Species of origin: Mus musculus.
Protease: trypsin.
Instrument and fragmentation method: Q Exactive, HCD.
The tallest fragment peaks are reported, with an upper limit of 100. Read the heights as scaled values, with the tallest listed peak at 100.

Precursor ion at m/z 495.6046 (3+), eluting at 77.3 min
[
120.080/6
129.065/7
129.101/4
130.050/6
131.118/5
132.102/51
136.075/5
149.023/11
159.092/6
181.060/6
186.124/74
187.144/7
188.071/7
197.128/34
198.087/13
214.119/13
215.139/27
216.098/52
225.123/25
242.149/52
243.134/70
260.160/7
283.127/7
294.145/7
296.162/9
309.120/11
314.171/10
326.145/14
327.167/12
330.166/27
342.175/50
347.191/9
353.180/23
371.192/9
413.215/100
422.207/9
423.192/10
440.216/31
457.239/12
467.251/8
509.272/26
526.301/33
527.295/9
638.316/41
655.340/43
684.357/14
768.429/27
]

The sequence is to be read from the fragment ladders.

Precursor at m/z 495.6046 and 3+, hence neutral mass 1483.792 Da.

y series read C-terminus first; origin at water plus a proton (19.018):
y1 132.102: +113.084 = L/I
y2 260.160: +128.058 = Q
y3 347.191: +87.031 = S
From the end of the y ladder to the whole peptide (MH+): 1137.61 = residues left unassigned

b series, read from the N-terminus, starting from a proton (1.007):
b2 214.119: +213.112 = possibly G + R, or N + V
b3 342.175: +128.056 = Q
b4 413.215: +71.040 = A
b5 526.301: +113.086 = L/I
b6 655.340: +129.039 = E
b7 768.429: +113.089 = L/I

b 768.429 plus y 347.191 differs from the neutral mass plus two protons by 370.19 = residues left unassigned

These steps get as far as [213.112 Da]QALEL[370.19 Da]SQL, leaving the gaps open. L stands for leucine or isoleucine, which have the same mass.

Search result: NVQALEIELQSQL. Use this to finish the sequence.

NV accounts for the 213.112 gap (calc. 213.111).
ELQ accounts for the 370.19 gap (calc. 370.185).
The peptide's calculated mass is 1483.788 Da.

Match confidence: 0.99
Peak assignments: {"132.10": "y1+", "186.12": "a2+", "198.09": "int(QS-H2O)", "214.12": "b2+", "216.10": "int(QS)", "242.15": "y2-H2O+", "243.13": "y2-NH3+", "260.16": "y2+", "296.16": "int(ALE-H2O)", "314.17": "int(ALE)", "330.17": "y3-NH3+", "342.18": "b3+", "347.19": "y3+", "353.18": "int(ELQ-H2O)", "371.19": "int(ELQ)", "413.22": "b4+", "457.24": "y4-H2O+", "509.27": "b5-NH3+", "526.30": "b5+", "638.32": "b6-NH3+", "655.34": "b6+", "768.43": "b7+"}